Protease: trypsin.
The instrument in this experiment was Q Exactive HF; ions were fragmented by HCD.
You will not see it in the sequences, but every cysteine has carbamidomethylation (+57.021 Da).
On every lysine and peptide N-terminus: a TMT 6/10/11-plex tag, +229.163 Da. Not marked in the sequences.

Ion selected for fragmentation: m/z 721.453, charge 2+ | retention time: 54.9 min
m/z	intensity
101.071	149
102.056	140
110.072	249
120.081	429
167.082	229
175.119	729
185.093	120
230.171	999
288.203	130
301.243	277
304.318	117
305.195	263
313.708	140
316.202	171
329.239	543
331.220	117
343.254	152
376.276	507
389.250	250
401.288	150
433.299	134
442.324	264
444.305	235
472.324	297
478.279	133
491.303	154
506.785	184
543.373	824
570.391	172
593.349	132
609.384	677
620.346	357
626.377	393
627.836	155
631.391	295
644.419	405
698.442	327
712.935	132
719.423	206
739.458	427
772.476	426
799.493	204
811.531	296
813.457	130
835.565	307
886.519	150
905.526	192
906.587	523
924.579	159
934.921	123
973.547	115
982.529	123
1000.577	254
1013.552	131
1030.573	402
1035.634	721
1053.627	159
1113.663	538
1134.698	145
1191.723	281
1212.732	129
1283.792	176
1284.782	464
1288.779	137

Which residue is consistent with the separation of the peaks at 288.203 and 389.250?
The spacing comes out at 101.047. That corresponds to threonine (T), residue mass 101.048.

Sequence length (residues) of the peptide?
10 residues in total.

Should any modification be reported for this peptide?
Negative.

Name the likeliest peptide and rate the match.
#1 VIQQILETLR | 0.99

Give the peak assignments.
cleaved tag: 230.171
y1+: 175.119
b7-H2O+: 1035.634
b1+: 329.239
y9+: 1113.663
b6-H2O+: 906.587
b4+: 698.442
b5+: 811.531
a1+: 301.243
b2+: 442.324
y8+: 1000.577
y3+: 389.250
imm. Q: 101.071
imm. E: 102.056
precursor-NH3++: 712.935
y2+: 288.203

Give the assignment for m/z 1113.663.
For m/z 1113.663, the assignment is y9+: the last 9 residues (IQQILETLR), charge 1+.